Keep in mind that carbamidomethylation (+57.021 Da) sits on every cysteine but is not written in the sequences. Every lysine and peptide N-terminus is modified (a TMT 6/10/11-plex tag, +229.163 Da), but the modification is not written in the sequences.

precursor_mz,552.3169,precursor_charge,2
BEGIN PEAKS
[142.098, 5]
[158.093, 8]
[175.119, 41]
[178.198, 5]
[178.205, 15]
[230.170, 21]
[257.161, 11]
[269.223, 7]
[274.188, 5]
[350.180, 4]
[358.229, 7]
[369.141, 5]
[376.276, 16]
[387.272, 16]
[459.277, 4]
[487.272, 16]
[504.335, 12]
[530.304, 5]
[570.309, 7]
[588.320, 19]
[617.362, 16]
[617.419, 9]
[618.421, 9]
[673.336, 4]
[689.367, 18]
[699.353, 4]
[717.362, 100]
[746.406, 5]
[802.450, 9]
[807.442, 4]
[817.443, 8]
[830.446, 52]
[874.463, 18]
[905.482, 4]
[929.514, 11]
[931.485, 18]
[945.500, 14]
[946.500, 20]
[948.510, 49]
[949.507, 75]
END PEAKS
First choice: GAETELVR - 99%
Modifications: only the fixed ones
Precursor mass error: +0.7 ppm
Share of listed intensity explained: 56%
Species: Mus musculus
Order taken from the database: none
Matched peaks:
BEGIN PEAKS
[142.098, 5] [unassigned]
[158.093, 8] [y1-NH3]
[175.119, 41] [y1]
[178.198, 5] [unassigned]
[178.205, 15] [unassigned]
[230.170, 21] [whole tag]
[257.161, 11] [y2-NH3]
[269.223, 7] [unassigned]
[274.188, 5] [y2]
[350.180, 4] [unassigned]
[358.229, 7] [b2]
[369.141, 5] [unassigned]
[376.276, 16] [unassigned]
[387.272, 16] [y3]
[459.277, 4] [a3]
[487.272, 16] [b3]
[504.335, 12] [unassigned]
[530.304, 5] [unassigned]
[570.309, 7] [b4-H2O]
[588.320, 19] [b4]
[617.362, 16] [y5]
[617.419, 9] [unassigned]
[618.421, 9] [unassigned]
[673.336, 4] [unassigned]
[689.367, 18] [a5]
[699.353, 4] [b5-H2O]
[717.362, 100] [b5]
[746.406, 5] [y6]
[802.450, 9] [a6]
[807.442, 4] [unassigned]
[817.443, 8] [y7]
[830.446, 52] [b6]
[874.463, 18] [unassigned]
[905.482, 4] [unassigned]
[929.514, 11] [b7]
[931.485, 18] [unassigned]
[945.500, 14] [unassigned]
[946.500, 20] [unassigned]
[948.510, 49] [unassigned]
[949.507, 75] [unassigned]
END PEAKS

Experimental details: Material from Mus musculus was analysed. Sample details: run type: fraction series; material: liver; genotype: Hlcs floxed; time: 24 h fasted; tmt mix: eGFP-injected control and iCre-injected Hlcs liver knockout; fraction: 5. Protease: trypsin. Instrument: Orbitrap Fusion Lumos; fragmentation: HCD.